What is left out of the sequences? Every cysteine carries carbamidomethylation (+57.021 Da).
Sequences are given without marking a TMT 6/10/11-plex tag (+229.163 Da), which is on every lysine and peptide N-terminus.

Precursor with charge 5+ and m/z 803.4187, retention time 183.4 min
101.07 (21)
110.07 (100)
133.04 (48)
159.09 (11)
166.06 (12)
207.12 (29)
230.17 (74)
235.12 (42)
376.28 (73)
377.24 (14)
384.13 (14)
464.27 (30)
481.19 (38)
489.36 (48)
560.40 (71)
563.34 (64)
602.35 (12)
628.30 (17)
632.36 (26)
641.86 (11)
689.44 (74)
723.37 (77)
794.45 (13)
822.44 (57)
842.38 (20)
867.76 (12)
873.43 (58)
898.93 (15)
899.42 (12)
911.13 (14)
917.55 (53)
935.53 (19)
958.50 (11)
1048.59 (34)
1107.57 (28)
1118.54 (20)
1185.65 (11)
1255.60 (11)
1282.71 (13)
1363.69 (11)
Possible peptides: {"FSVCVLGDQQHCDEAKAVDIPHMDIEALK": "99%"}
PTMs: only the fixed ones
Elemental formula: C166[13C]12H285N42[15N]3O53S3
Calculated mass: 4012.0465 Da
Error: +2.6 ppm
Matched intensity: 85%
Backbone bonds with an ion: 17 of 28
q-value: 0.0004
From protein: Ribosomal protein (Rpl10a, Q5XJF6)
Residues: 63-91
Taxon: Mus musculus
Stretches of unproven order: G7-D8, H11-D19, D24-I25
Interpreted peaks: immonium Q = 101.07 | immonium H = 110.07 | immonium C(cam) = 133.04 | internal-PH-CO = 207.12 | intact tag = 230.17 | internal-PH = 235.12 | y1 = 376.28 | b1 = 377.24 | internal-HMD = 384.13 | b2 = 464.27 | internal-PHMD = 481.19 | y2 = 489.36 | y3 = 560.40 | b3 = 563.34 | y9++ = 641.86 | y4 = 689.44 | b4 = 723.37 | b5 = 822.44 | b19+++ = 873.43 | b20+++ = 911.13 | y6 = 917.55 | b6 = 935.53 | y7 = 1048.59 | b8 = 1107.57 | y8 = 1185.65 | y9 = 1282.71 | b10 = 1363.69

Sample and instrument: The analysed material came from Mus musculus. Conditions of this sample: strain: C3H/10T1/2; material: cell lysate; extract: 4xS1m aptamer RNA pulldown, RNase A eluate. Protease: trypsin. How were the spectra acquired? On LTQ Orbitrap Elite, using HCD.